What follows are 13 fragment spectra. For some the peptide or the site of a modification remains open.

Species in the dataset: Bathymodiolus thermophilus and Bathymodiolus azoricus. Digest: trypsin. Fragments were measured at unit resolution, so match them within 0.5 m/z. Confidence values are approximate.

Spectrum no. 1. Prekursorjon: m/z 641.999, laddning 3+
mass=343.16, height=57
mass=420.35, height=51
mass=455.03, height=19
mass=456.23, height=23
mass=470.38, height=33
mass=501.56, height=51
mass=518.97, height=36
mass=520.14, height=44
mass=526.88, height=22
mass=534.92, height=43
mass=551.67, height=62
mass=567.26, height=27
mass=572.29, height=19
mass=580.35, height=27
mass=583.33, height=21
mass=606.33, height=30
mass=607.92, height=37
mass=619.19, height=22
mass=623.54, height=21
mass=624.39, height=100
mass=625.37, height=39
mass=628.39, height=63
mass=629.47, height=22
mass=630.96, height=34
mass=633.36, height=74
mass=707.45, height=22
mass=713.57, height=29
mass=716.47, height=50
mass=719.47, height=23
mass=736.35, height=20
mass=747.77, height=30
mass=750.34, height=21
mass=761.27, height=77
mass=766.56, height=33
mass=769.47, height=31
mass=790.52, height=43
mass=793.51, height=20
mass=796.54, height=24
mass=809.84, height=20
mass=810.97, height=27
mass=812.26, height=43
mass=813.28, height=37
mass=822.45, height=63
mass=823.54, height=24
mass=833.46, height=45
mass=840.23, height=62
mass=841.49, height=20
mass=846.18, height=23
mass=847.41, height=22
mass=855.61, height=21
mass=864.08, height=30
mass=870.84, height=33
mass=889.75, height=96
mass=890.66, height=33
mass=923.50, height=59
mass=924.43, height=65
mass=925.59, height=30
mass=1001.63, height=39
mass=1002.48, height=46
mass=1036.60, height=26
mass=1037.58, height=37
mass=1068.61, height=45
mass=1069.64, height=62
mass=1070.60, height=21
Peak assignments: 707.45 (y5); 822.45 (y6); 923.50 (y7); 1036.60 (y8); 518.97 (y8^2+); 713.57 (y11^2+); 628.39 (b6); 1001.63 (b9); 501.56 (b9^2+); 766.56 (b13^2+); 840.23 (b14^2+); 889.75 (b15^2+); 846.18 (y14-H2O^2+); 629.47 (b6 M+1); 823.54 (y6 M+1)
Top hit: TNAVIEPYLTDQWFVK
Probability correct: 0.90
Alternative assignments: none
Modifications: none

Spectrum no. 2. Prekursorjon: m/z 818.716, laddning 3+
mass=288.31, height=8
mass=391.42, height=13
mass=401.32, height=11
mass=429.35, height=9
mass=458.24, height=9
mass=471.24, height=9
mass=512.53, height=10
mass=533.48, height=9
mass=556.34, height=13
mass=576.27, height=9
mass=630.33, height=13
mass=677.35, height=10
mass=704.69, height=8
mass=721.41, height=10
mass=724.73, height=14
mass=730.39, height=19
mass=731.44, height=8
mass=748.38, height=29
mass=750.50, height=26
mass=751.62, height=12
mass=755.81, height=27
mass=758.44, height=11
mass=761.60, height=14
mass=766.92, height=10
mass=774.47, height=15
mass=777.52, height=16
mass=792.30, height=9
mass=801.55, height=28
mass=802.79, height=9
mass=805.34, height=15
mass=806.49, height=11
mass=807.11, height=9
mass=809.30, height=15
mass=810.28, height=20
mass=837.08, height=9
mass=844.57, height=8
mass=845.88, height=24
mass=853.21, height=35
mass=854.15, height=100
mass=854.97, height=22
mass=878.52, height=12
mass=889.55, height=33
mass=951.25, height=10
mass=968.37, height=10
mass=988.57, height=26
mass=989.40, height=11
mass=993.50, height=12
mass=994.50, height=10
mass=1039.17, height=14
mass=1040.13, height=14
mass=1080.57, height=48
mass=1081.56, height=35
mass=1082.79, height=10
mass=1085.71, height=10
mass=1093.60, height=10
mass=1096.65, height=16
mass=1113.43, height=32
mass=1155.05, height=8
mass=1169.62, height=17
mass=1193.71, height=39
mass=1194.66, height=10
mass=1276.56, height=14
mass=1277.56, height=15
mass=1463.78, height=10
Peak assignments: -
Top hit: not identified

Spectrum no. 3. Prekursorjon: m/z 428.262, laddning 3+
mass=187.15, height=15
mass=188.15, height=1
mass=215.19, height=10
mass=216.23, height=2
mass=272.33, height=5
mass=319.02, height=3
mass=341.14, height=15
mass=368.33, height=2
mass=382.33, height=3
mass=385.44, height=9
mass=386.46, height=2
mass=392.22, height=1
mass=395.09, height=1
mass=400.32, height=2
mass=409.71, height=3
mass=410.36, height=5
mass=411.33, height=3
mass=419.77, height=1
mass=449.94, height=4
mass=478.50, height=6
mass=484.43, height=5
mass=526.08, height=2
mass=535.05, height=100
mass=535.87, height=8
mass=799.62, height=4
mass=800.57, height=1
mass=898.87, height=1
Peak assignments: -
Top hit: none found

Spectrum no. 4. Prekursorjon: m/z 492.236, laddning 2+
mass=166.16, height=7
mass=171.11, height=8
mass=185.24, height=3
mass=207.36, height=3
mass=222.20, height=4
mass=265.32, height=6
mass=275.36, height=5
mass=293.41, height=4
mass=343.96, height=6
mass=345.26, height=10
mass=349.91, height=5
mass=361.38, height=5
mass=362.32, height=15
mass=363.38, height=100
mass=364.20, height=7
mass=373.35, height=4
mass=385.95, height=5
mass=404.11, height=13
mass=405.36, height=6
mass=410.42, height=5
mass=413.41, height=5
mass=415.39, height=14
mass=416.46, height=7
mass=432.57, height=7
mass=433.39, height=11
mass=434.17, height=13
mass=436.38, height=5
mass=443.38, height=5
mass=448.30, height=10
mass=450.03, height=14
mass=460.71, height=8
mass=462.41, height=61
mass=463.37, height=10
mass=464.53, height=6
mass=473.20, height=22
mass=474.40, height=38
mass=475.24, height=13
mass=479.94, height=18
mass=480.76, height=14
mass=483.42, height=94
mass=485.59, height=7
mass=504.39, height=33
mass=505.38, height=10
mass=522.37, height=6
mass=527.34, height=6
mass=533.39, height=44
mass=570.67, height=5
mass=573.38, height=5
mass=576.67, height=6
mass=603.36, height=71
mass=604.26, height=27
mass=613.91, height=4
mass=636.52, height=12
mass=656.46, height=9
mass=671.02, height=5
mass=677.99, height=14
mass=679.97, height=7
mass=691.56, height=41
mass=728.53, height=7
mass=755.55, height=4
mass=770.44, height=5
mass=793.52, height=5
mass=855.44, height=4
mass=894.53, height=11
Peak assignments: -
Top hit: no peptide assigned

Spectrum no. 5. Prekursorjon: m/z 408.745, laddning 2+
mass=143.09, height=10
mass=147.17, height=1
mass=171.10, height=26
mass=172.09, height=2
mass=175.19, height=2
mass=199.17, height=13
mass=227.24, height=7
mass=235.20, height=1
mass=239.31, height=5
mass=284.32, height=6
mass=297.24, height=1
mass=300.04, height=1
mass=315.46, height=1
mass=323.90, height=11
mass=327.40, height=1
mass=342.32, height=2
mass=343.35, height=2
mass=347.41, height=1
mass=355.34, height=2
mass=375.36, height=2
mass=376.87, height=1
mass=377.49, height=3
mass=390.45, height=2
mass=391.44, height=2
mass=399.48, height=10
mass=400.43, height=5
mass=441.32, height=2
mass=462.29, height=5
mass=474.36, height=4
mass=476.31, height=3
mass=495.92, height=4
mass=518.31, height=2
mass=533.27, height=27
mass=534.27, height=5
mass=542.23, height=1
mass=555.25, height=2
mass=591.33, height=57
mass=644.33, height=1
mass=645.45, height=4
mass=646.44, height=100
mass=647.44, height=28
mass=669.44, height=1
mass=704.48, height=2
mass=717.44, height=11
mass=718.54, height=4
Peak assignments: 462.29 (y4); 533.27 (y5); 646.44 (y6); 323.90 (y6^2+); 717.44 (y7); 171.10 (b2); 284.32 (b3); 143.09 (a2); 399.48 (parent-H2O^2+); 534.27 (y5 M+1); 647.44 (y6 M+1); 718.54 (y7 M+1)
Top hit: VAIADSIK
Probability correct: 0.90
Alternative assignments: none
Modifications: none

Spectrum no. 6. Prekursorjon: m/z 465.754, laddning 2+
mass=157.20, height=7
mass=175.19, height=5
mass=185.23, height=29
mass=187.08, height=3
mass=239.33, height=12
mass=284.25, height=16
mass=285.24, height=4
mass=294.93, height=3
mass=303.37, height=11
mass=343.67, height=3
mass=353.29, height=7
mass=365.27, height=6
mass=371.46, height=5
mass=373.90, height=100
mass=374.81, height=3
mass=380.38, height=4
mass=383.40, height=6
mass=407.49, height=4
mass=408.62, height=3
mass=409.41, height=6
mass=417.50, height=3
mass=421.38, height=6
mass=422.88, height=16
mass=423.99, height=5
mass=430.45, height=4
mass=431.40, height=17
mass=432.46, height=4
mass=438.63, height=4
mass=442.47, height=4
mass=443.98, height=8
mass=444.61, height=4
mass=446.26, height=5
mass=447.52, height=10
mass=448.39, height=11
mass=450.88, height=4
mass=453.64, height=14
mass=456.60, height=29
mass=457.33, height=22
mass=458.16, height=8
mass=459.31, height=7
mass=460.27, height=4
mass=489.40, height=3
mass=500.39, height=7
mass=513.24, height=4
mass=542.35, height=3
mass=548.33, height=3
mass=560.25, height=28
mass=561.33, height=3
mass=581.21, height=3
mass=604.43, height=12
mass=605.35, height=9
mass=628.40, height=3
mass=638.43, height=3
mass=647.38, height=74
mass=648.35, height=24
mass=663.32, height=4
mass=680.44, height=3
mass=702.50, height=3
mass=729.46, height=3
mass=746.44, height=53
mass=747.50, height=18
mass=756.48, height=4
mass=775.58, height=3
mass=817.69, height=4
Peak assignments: -
Top hit: no reliable match

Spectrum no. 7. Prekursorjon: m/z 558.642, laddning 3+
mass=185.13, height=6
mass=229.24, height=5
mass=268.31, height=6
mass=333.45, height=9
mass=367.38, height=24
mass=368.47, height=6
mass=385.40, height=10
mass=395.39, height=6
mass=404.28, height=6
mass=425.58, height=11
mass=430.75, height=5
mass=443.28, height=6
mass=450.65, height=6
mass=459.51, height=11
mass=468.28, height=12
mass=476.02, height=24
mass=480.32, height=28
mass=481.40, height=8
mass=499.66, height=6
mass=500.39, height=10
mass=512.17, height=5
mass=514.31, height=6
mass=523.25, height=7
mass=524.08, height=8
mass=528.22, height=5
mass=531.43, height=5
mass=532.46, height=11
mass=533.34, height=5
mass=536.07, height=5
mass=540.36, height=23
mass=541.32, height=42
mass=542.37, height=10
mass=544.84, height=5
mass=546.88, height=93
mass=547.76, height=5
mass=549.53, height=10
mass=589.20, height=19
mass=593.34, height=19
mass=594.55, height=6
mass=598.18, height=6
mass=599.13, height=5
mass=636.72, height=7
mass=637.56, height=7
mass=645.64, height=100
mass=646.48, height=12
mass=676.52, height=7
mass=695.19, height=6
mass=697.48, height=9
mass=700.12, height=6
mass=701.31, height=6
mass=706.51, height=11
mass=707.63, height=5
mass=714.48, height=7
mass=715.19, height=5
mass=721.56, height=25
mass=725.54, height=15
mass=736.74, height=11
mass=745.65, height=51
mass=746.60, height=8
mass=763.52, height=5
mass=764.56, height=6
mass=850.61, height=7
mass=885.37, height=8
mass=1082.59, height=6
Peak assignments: -
Top hit: no peptide assigned

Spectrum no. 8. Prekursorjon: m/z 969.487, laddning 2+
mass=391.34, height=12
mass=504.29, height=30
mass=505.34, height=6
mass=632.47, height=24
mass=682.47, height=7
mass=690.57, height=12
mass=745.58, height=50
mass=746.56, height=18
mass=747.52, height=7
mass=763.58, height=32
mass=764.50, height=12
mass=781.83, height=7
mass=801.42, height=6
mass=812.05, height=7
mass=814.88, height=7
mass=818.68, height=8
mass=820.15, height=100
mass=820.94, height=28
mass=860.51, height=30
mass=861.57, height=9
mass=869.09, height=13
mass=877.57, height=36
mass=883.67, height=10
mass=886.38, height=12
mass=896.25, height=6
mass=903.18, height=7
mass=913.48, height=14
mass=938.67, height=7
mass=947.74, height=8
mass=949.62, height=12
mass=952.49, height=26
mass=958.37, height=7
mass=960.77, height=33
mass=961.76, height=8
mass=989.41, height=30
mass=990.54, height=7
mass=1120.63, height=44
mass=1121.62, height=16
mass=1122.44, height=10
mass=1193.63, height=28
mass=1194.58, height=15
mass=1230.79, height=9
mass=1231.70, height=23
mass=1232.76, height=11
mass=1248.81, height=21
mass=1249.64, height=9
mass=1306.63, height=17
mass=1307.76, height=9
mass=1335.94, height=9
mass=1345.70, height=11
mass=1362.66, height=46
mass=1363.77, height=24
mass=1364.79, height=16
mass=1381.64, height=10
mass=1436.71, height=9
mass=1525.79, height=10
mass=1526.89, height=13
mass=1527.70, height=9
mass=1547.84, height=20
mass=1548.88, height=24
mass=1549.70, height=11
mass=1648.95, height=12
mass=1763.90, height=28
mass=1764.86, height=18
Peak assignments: -
Top hit: no peptide assigned

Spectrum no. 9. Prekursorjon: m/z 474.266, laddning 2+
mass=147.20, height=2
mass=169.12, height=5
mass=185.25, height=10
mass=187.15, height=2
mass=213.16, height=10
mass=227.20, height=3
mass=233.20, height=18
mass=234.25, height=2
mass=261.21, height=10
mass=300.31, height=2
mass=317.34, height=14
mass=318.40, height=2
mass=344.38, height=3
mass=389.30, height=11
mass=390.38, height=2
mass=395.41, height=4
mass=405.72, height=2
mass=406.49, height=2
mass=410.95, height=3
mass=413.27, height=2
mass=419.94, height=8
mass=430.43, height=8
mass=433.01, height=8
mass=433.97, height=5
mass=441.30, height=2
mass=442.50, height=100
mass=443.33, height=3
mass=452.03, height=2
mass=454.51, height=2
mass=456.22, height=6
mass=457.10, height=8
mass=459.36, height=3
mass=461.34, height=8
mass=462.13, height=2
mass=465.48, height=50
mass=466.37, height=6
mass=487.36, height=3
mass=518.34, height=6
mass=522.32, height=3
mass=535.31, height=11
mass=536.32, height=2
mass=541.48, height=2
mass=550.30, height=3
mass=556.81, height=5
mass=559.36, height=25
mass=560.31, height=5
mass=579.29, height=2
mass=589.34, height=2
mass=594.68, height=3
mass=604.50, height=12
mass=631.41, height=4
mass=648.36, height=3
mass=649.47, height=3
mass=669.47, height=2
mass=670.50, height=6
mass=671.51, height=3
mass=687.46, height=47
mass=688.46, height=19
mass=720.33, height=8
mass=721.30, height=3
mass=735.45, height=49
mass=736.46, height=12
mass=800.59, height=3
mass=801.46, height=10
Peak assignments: 147.20 (y1); 317.34 (y3); 430.43 (y4); 559.36 (y5); 687.46 (y6); 800.59 (y7); 261.21 (b2); 389.30 (b3); 518.34 (b4); 631.41 (b5); 688.46 (b6); 801.46 (b7); 300.31 (y3-NH3); 413.27 (y4-NH3); 541.48 (y5-H2O); 669.47 (y6-H2O); 233.20 (a2); 465.48 (parent-H2O^2+); 390.38 (b3 M+1); 560.31 (y5 M+1)
Top hit: M[+15.9949]LQELGLK
Probability correct: 0.98
Alternative assignments: none
Modifications: oxidation on M1

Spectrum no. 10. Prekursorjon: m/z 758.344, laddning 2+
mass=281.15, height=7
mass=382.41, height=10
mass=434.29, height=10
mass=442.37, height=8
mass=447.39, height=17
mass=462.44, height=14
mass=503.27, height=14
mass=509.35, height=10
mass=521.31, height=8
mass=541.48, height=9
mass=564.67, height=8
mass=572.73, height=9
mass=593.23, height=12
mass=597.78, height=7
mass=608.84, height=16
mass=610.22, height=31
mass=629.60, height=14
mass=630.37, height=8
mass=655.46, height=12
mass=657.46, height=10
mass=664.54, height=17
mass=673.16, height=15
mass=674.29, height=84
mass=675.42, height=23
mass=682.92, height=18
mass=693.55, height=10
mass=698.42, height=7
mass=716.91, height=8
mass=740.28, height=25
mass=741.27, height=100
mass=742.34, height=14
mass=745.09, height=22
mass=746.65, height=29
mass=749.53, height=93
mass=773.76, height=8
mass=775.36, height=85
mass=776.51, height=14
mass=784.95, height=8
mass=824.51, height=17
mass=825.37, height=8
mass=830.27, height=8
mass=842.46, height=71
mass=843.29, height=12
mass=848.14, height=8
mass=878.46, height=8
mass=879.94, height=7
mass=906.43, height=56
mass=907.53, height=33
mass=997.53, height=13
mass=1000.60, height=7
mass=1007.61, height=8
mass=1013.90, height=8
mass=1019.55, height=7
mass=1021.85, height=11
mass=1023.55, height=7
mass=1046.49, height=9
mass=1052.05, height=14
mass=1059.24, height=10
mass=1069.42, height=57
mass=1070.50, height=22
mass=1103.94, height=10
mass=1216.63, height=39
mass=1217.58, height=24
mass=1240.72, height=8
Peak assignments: -
Top hit: unassigned

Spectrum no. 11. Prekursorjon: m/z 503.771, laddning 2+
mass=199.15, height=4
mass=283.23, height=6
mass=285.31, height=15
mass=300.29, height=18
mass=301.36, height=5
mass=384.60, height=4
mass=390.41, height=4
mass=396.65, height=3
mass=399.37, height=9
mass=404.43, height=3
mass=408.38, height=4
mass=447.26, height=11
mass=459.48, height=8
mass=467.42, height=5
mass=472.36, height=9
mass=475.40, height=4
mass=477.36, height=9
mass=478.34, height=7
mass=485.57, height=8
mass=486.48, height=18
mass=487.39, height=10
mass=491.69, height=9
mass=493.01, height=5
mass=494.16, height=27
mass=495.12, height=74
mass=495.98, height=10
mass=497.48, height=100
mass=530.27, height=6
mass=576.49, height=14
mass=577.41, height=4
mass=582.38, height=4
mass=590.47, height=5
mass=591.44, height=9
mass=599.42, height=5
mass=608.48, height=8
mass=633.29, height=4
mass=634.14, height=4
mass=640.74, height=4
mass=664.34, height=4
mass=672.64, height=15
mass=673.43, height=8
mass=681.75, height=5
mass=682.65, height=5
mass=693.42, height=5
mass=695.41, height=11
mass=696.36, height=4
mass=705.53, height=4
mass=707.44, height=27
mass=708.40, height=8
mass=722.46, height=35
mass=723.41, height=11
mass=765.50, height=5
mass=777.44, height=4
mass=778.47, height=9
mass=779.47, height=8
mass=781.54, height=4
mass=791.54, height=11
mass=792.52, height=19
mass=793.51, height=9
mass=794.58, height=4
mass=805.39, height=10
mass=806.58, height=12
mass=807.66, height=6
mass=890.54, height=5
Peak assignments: 408.38 (y3); 608.48 (y5); 722.46 (y6); 285.31 (b3); 399.37 (b4); 599.42 (b6); 477.36 (y4-H2O); 590.47 (y5-H2O); 591.44 (y5-NH3); 582.38 (b6-NH3); 723.41 (y6 M+1)
Top hit: NGLNISFNK
Probability correct: 0.35
Alternative assignments: none

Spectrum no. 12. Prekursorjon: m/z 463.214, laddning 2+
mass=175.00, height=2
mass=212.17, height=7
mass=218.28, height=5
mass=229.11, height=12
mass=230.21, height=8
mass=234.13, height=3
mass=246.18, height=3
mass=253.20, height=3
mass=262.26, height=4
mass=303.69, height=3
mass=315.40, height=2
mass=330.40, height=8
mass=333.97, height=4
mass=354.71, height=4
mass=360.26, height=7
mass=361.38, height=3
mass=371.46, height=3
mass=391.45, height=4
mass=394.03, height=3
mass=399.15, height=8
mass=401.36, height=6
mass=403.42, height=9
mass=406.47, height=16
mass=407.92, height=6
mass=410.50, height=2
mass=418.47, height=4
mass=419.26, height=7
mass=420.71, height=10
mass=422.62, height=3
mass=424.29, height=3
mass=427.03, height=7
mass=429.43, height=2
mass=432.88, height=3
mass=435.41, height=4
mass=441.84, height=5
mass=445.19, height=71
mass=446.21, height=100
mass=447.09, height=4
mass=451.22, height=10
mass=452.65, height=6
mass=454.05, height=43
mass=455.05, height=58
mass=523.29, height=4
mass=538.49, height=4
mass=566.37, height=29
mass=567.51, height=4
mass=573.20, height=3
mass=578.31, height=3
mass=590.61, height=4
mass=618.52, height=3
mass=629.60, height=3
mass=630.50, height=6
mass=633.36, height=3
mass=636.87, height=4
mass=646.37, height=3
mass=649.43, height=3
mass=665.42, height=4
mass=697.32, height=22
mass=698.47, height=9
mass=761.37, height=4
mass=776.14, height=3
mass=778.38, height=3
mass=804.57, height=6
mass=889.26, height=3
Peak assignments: 218.28 (y2); 403.42 (y4); 566.37 (y5); 697.32 (y6); 406.47 (y7^2+); 229.11 (b2); 360.26 (b3); 523.29 (b4); 212.17 (b2-NH3); 761.37 (b7-H2O); 454.05 (parent-H2O^2+); 567.51 (y5 M+1); 698.47 (y6 M+1)
Top hit: NNMYNAAK
Probability correct: 0.85
Alternative assignments: none
Modifications: none

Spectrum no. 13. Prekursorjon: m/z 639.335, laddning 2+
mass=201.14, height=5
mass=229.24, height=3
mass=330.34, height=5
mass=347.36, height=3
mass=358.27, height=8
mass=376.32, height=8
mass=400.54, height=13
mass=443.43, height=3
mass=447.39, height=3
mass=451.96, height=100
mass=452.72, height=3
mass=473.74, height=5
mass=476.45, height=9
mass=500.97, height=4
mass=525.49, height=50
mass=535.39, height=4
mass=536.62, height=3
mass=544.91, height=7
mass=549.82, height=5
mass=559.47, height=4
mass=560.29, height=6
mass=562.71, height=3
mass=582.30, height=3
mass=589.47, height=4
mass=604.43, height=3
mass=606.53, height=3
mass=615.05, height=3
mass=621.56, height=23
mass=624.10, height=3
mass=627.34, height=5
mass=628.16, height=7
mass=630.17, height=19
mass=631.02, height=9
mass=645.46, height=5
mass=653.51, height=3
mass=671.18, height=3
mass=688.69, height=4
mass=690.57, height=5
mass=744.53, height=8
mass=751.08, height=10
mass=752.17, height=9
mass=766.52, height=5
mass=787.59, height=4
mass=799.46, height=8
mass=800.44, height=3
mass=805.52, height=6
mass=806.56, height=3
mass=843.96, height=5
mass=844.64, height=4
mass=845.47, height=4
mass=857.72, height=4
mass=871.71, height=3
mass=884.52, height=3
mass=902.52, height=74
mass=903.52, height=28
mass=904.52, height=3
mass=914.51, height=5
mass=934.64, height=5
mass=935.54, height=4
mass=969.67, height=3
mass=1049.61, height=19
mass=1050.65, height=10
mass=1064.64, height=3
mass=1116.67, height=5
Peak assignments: 934.64 (y8); 1049.61 (y9); 525.49 (y9^2+); 229.24 (b2); 630.17 (parent-H2O^2+); 1050.65 (y9 M+1)
Top hit: NNDKSMRTIAK
Probability correct: 0.75
Alternative assignments: none